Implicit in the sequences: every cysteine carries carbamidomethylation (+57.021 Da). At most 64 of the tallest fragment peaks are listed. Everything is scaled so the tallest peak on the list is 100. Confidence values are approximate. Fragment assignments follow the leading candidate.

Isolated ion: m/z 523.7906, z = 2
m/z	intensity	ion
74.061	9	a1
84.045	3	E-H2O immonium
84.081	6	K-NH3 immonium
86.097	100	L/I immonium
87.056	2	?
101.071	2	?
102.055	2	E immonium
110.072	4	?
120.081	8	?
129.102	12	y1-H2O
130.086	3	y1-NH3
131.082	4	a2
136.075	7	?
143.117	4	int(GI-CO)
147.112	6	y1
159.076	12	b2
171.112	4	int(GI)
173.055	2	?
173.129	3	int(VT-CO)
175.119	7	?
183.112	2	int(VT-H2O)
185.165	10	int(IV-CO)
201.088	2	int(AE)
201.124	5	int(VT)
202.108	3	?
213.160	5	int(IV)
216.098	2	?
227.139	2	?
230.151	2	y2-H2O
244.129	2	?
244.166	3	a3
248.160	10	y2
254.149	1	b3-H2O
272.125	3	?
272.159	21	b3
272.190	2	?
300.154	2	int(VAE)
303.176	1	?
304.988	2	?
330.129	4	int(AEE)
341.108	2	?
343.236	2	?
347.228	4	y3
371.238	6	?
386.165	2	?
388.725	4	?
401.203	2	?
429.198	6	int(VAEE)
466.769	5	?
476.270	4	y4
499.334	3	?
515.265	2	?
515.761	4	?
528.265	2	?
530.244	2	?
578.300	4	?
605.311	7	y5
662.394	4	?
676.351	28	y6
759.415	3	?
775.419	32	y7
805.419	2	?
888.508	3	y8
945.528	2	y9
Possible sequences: {"TGIVAEEVTK": "secure"}
Error: +1.1 ppm
Cleavages seen: 9 of 9
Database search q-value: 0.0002
Measured neutral mass: 1045.567 Da

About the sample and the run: Digestion was done with trypsin. Instrument: Q Exactive HF-X, HCD.